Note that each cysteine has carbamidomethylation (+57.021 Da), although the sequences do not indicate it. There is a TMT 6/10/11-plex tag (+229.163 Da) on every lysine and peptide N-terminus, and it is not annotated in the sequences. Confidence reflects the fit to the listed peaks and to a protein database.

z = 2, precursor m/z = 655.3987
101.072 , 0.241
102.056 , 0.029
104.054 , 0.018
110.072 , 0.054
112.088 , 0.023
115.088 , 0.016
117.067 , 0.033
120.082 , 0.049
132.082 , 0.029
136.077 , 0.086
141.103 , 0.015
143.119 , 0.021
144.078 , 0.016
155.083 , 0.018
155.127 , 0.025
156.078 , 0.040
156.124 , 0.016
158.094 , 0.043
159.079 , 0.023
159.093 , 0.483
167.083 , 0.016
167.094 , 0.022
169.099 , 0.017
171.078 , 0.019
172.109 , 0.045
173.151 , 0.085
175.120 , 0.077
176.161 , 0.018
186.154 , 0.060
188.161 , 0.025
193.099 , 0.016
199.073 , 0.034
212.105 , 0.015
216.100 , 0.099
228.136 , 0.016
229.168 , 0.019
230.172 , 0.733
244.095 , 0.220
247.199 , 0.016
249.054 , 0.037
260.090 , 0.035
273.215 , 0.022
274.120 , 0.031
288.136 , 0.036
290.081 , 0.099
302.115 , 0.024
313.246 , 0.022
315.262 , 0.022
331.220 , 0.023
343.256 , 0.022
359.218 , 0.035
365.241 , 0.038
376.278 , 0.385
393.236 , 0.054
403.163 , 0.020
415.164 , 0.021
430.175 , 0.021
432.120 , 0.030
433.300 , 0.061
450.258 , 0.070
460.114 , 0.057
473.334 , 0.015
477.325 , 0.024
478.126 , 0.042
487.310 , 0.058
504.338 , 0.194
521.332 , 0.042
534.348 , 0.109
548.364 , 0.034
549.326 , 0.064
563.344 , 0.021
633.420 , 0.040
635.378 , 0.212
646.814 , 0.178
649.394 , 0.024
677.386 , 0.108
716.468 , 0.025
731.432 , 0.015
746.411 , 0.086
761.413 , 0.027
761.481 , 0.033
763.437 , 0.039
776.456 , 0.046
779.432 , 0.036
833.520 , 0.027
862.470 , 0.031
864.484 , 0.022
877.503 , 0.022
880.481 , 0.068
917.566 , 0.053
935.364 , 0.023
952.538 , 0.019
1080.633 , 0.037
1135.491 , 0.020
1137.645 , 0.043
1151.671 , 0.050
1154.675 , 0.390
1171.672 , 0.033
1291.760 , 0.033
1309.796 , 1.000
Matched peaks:
  101.072 imm. Q
  136.077 imm. Y
  230.172 tag ion
  365.241 a1
  376.278 y1
  393.236 b1
  433.300 y2
  450.258 b2
  521.332 a3
  534.348 y3
  549.326 b3
  633.420 y4
  649.394 a4
  677.386 b4
  761.481 y5
  776.456 b5
  877.503 b6
  917.566 y7
  1309.796 prec
Match: YGVQVTGK, 0.99
Mods: only the fixed ones
Formula: C54[13C]8H102N12[15N]2O16
Explained intensity: 44%
Taxon: Cupriavidus necator
Observed mass: 1308.783 Da
Order taken from the database: none

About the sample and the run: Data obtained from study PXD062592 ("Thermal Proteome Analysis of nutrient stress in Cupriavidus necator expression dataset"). The biological material was derived from Cupriavidus necator H16. Recorded for this sample: strain: H16; material: cells. Proteins were digested with trypsin. The instrument in this experiment was Q Exactive. Where isotope peaks gave a fragment's charge, it was converted to its singly charged m/z.